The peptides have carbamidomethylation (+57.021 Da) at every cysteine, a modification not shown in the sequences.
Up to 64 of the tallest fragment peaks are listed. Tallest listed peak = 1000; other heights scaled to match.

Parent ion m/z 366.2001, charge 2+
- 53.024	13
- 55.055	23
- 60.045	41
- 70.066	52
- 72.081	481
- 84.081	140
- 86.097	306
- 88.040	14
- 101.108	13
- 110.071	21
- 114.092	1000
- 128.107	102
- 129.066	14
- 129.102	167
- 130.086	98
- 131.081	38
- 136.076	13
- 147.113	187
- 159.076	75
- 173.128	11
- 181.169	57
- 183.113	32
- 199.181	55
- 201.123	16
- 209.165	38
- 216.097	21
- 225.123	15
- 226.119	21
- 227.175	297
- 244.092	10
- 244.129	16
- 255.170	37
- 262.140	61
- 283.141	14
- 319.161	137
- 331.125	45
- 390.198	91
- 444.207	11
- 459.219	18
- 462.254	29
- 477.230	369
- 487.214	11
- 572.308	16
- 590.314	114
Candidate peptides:
#1 (+42.01)-VLSAGDK 99%
Monoisotopic mass: 730.3861 Da
Share of listed intensity explained: 89%
Backbone bonds with an ion: 6 of 6
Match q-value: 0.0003
Measured neutral mass: 730.386 Da
Order taken from the database: none
Ion assignments: imm(S) 60.05, imm(V) 72.08, imm(K-NH3) 84.08, imm(L/I) 86.10, imm(D) 88.04, imm(K) 101.11, a(1) 114.09, internal AG 129.07, y(1)-H2O 129.10, y(1)-NH3 130.09, internal SA-CO 131.08, y(1) 147.11, internal SA 159.08, internal LS-CO 173.13, internal LS-H2O 183.11, internal LS 201.12, internal SAG 216.10, a(2) 227.18, internal AGD 244.09, y(2)-H2O 244.13, b(2) 255.17, y(2) 262.14, y(3) 319.16, internal SAGD 331.13, y(4) 390.20, y(5)-H2O 459.22, y(5) 477.23, y(6)-H2O 572.31, y(6) 590.31

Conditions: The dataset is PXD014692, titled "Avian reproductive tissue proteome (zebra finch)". The sample was obtained from Taeniopygia guttata. Experimental condition: run type: fraction series; extract: RIPA buffer protein extract, SDS-PAGE in-gel tryptic digest. enzyme=trypsin. The mass spectrometer used was Q Exactive, with HCD as the fragmentation method.